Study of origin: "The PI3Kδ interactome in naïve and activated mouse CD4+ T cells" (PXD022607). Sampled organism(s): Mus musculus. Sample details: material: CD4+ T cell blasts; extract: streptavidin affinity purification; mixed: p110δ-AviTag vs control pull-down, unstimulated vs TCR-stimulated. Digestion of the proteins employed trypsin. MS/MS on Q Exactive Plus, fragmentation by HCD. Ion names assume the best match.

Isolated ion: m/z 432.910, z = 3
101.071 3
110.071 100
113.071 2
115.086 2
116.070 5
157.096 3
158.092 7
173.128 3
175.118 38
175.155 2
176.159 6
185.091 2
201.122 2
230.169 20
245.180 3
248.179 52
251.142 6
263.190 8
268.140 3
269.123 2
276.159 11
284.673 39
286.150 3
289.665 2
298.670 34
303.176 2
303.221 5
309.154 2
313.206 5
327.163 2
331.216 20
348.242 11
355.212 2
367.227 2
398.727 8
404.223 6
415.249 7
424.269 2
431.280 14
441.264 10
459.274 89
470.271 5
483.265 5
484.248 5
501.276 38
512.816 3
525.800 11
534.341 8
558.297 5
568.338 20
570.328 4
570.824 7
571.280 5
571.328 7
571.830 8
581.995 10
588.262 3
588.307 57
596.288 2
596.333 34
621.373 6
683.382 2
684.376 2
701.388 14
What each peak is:
immonium Q: 101.071
immonium H: 110.071
int SP-CO: 157.096
y1-NH3+: 158.092
int IS-CO: 173.128
y1+: 175.118
int SP: 185.091
int IS: 201.122
intact tag: 230.169
y4++: 251.142
y2-NH3+: 286.150
b3-H2O++: 289.665
b3++: 298.670
y2+: 303.176
a1+: 303.221
int PTQ-H2O: 309.154
int PTQ: 327.163
b1+: 331.216
b4++: 355.212
b5++: 398.727
y3+: 404.223
a2+: 431.280
b2-H2O+: 441.264
b2+: 459.274
y4-H2O+: 483.265
y4-NH3+: 484.248
y4+: 501.276
a3+: 568.338
y5-NH3+: 571.280
y5+: 588.307
b3+: 596.333
y6-H2O+: 683.382
y6+: 701.388
Interpretation: [TMT6plex]-TQHISPTQR
Chance of being right: 99%
Mods: a TMT 6/10/11-plex tag on the N-terminus | Formula: C52[13C]4H94N17[15N]O17 | Monoisotopic mass: 1295.7149 Da | Backbone bonds with an ion: 8 of 8 | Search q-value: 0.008 | Source protein: Acetyl-CoA carboxylase 1 (Acaca, Q5SWU9) | Position in protein: 2322-2330 | Observed mass: 1295.708 Da | Peptide ends: one end was not made by the enzyme | Order not shown by the fragments: none